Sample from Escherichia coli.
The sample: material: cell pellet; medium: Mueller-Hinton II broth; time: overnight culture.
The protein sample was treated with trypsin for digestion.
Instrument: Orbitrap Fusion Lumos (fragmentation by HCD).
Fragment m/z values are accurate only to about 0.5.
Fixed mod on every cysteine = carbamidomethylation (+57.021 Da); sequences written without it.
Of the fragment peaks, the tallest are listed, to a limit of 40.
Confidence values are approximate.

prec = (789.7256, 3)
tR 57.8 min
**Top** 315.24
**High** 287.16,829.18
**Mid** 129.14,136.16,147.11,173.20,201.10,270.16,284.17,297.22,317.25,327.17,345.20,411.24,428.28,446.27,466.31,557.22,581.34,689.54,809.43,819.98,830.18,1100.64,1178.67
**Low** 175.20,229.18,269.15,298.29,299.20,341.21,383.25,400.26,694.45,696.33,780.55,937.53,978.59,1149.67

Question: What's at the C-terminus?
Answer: Arginine, written R.

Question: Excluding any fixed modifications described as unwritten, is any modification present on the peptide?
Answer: No, nothing to report.

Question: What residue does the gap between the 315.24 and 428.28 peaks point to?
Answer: The distance between the peaks is 113.04, which fits the residue mass of leucine or isoleucine (L/I), 113.08.

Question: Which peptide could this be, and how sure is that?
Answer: QWILGLPGDATDYKLDDQYR
Certainty: very strong, 99%

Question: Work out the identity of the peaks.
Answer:
y1 175.20
y3 466.31
y4 581.34
y5 696.33
y6 809.43
y7 937.53
y8 1100.64
y14++ 829.18
b2 315.24
b3 428.28
y14-H2O++ 819.98
b2-H2O 297.22
b3-NH3 411.24
a2 287.16
a3 400.26
y11++ or b6-NH3 694.45
Y immonium 136.16

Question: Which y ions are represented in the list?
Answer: y1, y3, y4, y5, y6, y7, y8 and y14.